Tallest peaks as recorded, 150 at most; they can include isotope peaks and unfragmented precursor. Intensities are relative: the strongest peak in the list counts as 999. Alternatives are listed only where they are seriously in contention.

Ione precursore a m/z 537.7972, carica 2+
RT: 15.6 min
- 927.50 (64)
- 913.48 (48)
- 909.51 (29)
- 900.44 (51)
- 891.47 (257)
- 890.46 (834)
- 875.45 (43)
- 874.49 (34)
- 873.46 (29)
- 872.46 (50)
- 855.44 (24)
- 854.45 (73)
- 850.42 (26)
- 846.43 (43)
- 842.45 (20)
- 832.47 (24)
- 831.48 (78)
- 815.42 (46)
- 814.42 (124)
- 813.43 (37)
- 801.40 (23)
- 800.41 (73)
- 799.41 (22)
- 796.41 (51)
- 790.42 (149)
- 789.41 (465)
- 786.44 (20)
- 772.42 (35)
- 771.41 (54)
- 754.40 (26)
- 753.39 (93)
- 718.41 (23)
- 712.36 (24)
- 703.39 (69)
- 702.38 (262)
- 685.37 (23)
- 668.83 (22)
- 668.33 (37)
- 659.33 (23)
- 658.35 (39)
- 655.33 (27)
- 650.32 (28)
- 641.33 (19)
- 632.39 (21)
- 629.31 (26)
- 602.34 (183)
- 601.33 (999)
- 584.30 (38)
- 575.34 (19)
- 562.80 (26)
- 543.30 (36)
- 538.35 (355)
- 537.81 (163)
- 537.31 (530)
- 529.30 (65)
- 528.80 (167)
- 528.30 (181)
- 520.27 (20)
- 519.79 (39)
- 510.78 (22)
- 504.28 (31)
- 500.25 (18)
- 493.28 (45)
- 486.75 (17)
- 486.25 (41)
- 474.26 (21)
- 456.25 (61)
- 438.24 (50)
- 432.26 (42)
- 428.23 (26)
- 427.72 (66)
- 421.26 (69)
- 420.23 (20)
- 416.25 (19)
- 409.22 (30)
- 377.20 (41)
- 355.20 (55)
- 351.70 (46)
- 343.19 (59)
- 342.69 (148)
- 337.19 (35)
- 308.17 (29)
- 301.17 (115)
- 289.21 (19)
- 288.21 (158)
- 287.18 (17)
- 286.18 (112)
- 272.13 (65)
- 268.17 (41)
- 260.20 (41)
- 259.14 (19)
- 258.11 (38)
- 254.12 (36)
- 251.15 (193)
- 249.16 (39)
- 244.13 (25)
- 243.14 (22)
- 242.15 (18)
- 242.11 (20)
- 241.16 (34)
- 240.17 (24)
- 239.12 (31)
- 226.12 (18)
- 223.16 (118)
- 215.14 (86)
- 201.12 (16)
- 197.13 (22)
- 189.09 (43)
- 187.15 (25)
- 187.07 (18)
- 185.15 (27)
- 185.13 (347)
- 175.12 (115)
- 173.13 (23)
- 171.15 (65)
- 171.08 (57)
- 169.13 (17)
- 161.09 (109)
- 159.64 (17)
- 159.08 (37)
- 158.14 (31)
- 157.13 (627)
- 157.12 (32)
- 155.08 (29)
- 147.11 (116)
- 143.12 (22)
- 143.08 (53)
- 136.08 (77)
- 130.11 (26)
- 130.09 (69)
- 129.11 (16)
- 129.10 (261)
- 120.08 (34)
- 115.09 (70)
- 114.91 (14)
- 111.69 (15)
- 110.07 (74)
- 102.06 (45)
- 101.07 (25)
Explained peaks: 175.12 (y1), 288.21 (y2), 504.28 (y4), 601.33 (y5), 301.17 (y5^2+), 702.38 (y6), 351.70 (y6^2+), 789.41 (y7), 890.46 (y8), 185.13 (b2), 286.18 (b3), 474.26 (b5), 658.35 (b7), 584.30 (y5-17), 342.69 (y6-18^2+), 771.41 (y7-18), 872.46 (y8-18), 493.28 (y9-18^2+), 268.17 (b3-18), 355.20 (b4-18), 456.25 (b5-18), 157.13 (a2), 528.80 (precursor-18^2+), 161.09 (int(TS-28)), 171.08 (int(TS-18)), 187.15 (int(LT-28)), 189.09 (int(TS)), 197.13 (int(LT-18)), 215.14 (int(LT)), 243.14 (int(EI)), 102.06 (E immonium), 129.11 (R immonium), 158.14 (a2 13C), 287.18 (b3 13C), 289.21 (y2 13C), 343.19 (y6-18^2+ 13C), 529.30 (precursor-18^2+ 13C), 602.34 (y5 13C), 703.39 (y6 13C), 772.42 (y7-18 13C), 790.42 (y7 13C), 873.46 (y8-18 13C), 891.47 (y8 13C)
Ranking:
* ALTSTPSEIR 0.99
Modifications: none | Molecular formula: C45H79N13O17 | Monoisotopic mass: 1073.5717 Da | Explained intensity: 55% | Backbone bonds with an ion: 8 of 9 | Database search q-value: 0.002 | Neutral mass: 1073.580 Da | Residues whose order the peaks leave open: A1-L2

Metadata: Sample species: Desulfofundulus sp. TPOSR. The sample: strain: TPOSR (DSM 110707); genome: GCF_011393055.1; material: cells; treatment: methanol (20 mM) as electron donor; time: mid-exponential phase. Proteolysis: trypsin. Measured on Orbitrap Exploris 480 (HCD).